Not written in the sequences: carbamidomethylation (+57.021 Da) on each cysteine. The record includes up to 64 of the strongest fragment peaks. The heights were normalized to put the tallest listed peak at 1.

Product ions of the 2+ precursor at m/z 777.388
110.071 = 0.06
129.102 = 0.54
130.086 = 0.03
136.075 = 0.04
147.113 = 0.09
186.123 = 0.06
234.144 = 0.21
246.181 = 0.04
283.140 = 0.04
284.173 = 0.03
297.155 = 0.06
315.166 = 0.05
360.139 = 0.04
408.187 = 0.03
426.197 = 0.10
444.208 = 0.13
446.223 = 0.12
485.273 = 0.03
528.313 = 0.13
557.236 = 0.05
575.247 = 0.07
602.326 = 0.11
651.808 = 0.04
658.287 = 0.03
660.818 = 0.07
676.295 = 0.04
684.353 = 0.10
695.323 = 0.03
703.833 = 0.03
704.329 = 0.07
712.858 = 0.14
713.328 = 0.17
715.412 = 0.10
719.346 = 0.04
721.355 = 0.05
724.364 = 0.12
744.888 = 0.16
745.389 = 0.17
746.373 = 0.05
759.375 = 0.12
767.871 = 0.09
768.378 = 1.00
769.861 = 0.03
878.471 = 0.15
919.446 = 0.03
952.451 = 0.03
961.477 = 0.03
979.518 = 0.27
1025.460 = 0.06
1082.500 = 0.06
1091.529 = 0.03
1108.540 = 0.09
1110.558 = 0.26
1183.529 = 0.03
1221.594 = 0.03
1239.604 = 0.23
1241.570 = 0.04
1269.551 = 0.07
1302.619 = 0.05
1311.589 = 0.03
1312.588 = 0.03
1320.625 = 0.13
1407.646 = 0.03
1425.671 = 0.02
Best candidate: EGKEMTYLRPDSK [0.99]
Modifications: none
Molecular formula: C66H108N18O23S
Monoisotopic mass: 1552.7555 Da
Share of listed intensity explained: 71%
Bonds covered: 11 of 12
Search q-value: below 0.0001
Taxon: Bacteroides intestinalis
Observed mass: 1552.761 Da
Ion assignments:
110.071 = 0.06 = unknown
129.102 = 0.54 = y1-H2O
130.086 = 0.03 = y1-NH3
136.075 = 0.04 = Imm-Y
147.113 = 0.09 = y1
186.123 = 0.06 = internal GK
234.144 = 0.21 = y2
246.181 = 0.04 = unknown
283.140 = 0.04 = unknown
284.173 = 0.03 = unknown
297.155 = 0.06 = b3-H2O
315.166 = 0.05 = b3
360.139 = 0.04 = unknown
408.187 = 0.03 = unknown
426.197 = 0.10 = b4-H2O
444.208 = 0.13 = b4
446.223 = 0.12 = y4
485.273 = 0.03 = unknown
528.313 = 0.13 = unknown
557.236 = 0.05 = b5-H2O
575.247 = 0.07 = b5
602.326 = 0.11 = y5
651.808 = 0.04 = b11-H2O²⁺
658.287 = 0.03 = b6-H2O
660.818 = 0.07 = b11²⁺
676.295 = 0.04 = b6
684.353 = 0.10 = y11²⁺
695.323 = 0.03 = b12-H2O²⁺
703.833 = 0.03 = unknown
704.329 = 0.07 = b12²⁺
712.858 = 0.14 = y12²⁺
713.328 = 0.17 = unknown
715.412 = 0.10 = y6
719.346 = 0.04 = unknown
721.355 = 0.05 = unknown
724.364 = 0.12 = unknown
744.888 = 0.16 = unknown
745.389 = 0.17 = unknown
746.373 = 0.05 = unknown
759.375 = 0.12 = unknown
767.871 = 0.09 = unknown
768.378 = 1.00 = precursor-H2O²⁺
769.861 = 0.03 = unknown
878.471 = 0.15 = y7
919.446 = 0.03 = unknown
952.451 = 0.03 = b8
961.477 = 0.03 = unknown
979.518 = 0.27 = y8
1025.460 = 0.06 = unknown
1082.500 = 0.06 = unknown
1091.529 = 0.03 = b9-NH3
1108.540 = 0.09 = b9
1110.558 = 0.26 = y9
1183.529 = 0.03 = unknown
1221.594 = 0.03 = y10-H2O
1239.604 = 0.23 = y10
1241.570 = 0.04 = unknown
1269.551 = 0.07 = unknown
1302.619 = 0.05 = b11-H2O
1311.589 = 0.03 = unknown
1312.588 = 0.03 = unknown
1320.625 = 0.13 = b11
1407.646 = 0.03 = b12
1425.671 = 0.02 = unknown

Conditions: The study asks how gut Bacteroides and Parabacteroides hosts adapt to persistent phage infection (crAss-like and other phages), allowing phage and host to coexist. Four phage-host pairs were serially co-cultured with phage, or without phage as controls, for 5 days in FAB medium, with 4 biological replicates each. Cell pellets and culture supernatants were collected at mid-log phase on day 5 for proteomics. Enzyme used for proteolysis: trypsin. The fragmentation method was HCD, and the measurements were made on Orbitrap Exploris 480.